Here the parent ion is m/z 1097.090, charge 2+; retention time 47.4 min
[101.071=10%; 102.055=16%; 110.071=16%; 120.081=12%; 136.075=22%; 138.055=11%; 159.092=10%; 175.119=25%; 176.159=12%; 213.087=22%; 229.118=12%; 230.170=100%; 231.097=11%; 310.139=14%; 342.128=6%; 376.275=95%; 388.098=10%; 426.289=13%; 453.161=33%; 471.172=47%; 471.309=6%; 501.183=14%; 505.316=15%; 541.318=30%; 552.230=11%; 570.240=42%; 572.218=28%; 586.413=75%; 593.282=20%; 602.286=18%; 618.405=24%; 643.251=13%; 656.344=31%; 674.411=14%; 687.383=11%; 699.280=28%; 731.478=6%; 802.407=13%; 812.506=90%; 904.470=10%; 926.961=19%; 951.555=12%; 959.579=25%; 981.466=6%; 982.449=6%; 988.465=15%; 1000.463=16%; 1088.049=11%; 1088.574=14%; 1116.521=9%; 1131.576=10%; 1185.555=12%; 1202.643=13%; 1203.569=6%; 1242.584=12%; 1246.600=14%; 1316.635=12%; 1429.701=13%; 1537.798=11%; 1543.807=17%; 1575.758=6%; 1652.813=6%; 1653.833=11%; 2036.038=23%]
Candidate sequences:
1) (tmt)-PVDDGGTEIEGYILEK(tmt), very strong
Mods: a TMT 6/10/11-plex tag on the N-terminus and a TMT 6/10/11-plex tag on K16; Chemical formula: C92[13C]8H159N19[15N]2O33; Explained intensity: 33%; Protein match: Titin (TTN, Q8WZ42); Protein positions: 25852-25867; Species: Homo sapiens; Observed mass: 2192.165 Da; Order not fixed by the main ion series: P1-V2, G5-E8, I9-E10, G11-Y12
Ion assignments:
[101.071=10% ?; 102.055=16% immonium E; 110.071=16% ?; 120.081=12% ?; 136.075=22% immonium Y; 138.055=11% ?; 159.092=10% ?; 175.119=25% ?; 176.159=12% ?; 213.087=22% ?; 229.118=12% ?; 230.170=100% whole tag; 231.097=11% ?; 310.139=14% ?; 342.128=6% ?; 376.275=95% y_1+; 388.098=10% ?; 426.289=13% b_2+; 453.161=33% ?; 471.172=47% ?; 471.309=6% ?; 501.183=14% ?; 505.316=15% y_2+; 541.318=30% b_3+; 552.230=11% ?; 570.240=42% ?; 572.218=28% ?; 586.413=75% ?; 593.282=20% ?; 602.286=18% ?; 618.405=24% y_3+; 643.251=13% ?; 656.344=31% b_4+; 674.411=14% ?; 687.383=11% ?; 699.280=28% ?; 731.478=6% y_4+; 802.407=13% ?; 812.506=90% ?; 904.470=10% ?; 926.961=19% ?; 951.555=12% y_6+; 959.579=25% ?; 981.466=6% ?; 982.449=6% b_8-H2O+; 988.465=15% ?; 1000.463=16% b_8+; 1088.049=11% ?; 1088.574=14% p-NH3++; 1116.521=9% ?; 1131.576=10% ?; 1185.555=12% ?; 1202.643=13% ?; 1203.569=6% ?; 1242.584=12% b_10+; 1246.600=14% ?; 1316.635=12% ?; 1429.701=13% ?; 1537.798=11% y_12+; 1543.807=17% ?; 1575.758=6% b_13+; 1652.813=6% ?; 1653.833=11% ?; 2036.038=23% ?]

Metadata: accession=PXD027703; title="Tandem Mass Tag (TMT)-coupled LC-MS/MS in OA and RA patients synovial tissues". Material from Homo sapiens was analysed. Quantitative proteomics comparing synovial tissue from rheumatoid arthritis and osteoarthritis patients undergoing joint replacement. Patient samples were pooled into three groups per disease, TMT-labelled, combined into one multiplex and fractionated by high pH reversed phase; each run is one fraction of the mixed sample. Conditions of this sample: run type: fraction series; material: synovial tissue; mixed groups: rheumatoid arthritis pools and osteoarthritis pools; extract: high pH reversed-phase peptide fraction. Enzymatic digestion was performed using trypsin. Mass spectrometer: Q Exactive. Fragmentation method: HCD.